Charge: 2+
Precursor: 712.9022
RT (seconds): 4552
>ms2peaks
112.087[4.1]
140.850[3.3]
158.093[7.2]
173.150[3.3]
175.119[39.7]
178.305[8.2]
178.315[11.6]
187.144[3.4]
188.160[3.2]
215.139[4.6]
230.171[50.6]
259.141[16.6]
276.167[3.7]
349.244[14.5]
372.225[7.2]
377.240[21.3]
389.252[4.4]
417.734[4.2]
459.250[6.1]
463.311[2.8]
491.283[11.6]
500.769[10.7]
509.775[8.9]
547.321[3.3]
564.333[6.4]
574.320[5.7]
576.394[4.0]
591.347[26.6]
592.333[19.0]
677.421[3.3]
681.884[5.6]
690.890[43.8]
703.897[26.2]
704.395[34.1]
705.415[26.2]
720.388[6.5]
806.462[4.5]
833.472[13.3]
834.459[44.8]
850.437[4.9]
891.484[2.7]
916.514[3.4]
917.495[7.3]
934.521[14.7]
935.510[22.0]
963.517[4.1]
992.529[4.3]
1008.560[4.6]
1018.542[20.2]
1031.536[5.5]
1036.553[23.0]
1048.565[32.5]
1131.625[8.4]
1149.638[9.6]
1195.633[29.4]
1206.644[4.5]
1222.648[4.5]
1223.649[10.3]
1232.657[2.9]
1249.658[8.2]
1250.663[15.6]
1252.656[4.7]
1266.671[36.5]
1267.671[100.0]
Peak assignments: 175.119 (y1); 276.167 (y2); 389.252 (y3); 591.347 (y5); 720.388 (y6); 833.472 (y7); 934.521 (y8); 1048.565 (y9); 377.240 (b1); 491.283 (b2); 592.333 (b3); 705.415 (b4); 834.459 (b5); 935.510 (b6); 1036.553 (b7); 1149.638 (b8); 158.093 (y1-NH3); 259.141 (y2-NH3); 372.225 (y3-NH3); 916.514 (y8-H2O); 459.250 (y8-NH3(2+)); 1031.536 (y9-NH3); 574.320 (b3-H2O); 917.495 (b6-H2O); 1018.542 (b7-H2O); 1131.625 (b8-H2O); 349.244 (a1); 564.333 (a3); 677.421 (a4); 806.462 (a5); 1008.560 (a7); 703.897 (prec-H2O(2+)); 704.395 (prec-NH3(2+)); 187.144 (int. TL-CO); 215.139 (int. TL); 112.087 (imm(R-NH3)); 230.171 (tag ion)
Sequence: [+229.1629]-FNTLETTLTR
P(correct): 99%
Precursor mass error: +1.7 ppm; Share of listed intensity explained: 62%; Precursor neutral mass: 1423.790 Da

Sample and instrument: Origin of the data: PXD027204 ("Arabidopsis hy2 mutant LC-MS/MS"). Source organism: Arabidopsis thaliana. Sample conditions: strain: Col-4; material: seedlings; genotype: wild type; medium: half-strength Murashige and Skoog, 1% sucrose, agar; fraction: 5. Proteolysis was carried out with trypsin. Which instrument and fragmentation? Orbitrap Fusion Lumos and HCD.